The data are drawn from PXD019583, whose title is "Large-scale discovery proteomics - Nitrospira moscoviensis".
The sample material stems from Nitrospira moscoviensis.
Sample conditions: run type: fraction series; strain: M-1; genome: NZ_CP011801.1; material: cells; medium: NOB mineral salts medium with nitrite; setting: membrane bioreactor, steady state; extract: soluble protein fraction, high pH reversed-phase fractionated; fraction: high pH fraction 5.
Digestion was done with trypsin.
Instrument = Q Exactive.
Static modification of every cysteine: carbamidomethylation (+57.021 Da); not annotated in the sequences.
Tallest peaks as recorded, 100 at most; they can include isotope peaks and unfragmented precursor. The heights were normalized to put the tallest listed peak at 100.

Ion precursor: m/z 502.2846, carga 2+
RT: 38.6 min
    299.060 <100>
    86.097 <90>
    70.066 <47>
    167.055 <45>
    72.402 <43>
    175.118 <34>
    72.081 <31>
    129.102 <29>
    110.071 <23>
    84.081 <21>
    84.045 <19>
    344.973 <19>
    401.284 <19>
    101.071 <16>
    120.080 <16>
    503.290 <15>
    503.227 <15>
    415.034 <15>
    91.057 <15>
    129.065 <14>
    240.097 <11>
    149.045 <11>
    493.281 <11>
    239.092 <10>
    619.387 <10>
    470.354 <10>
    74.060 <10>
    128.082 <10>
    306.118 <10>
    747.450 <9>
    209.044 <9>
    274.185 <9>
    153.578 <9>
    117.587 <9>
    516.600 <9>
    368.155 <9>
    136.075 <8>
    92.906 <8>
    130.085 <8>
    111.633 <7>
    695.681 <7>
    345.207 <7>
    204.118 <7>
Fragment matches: 175.118 is y1 | 401.284 is y3 | 619.387 is y5 | 747.450 is y6 | 240.097 is b2-NH3 | 368.155 is b3-NH3 | 101.071 is a1 | 493.281 is prec-H2O++ | 84.045 is immonium Q-NH3 | 86.097 is immonium L/I | 120.080 is immonium F
Candidates:
1. QQQAFLLR (prob. 98%)
Molecular formula: C45H74N14O12; Theoretical neutral mass: 1002.5611 Da; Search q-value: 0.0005; Source protein: Putative RNA polymerase sigma-E factor (NITMOv2_4567, A0A0K2GJ30); Location: 155-162; Species: Nitrospira moscoviensis; Residues whose order the peaks leave open: A4-F5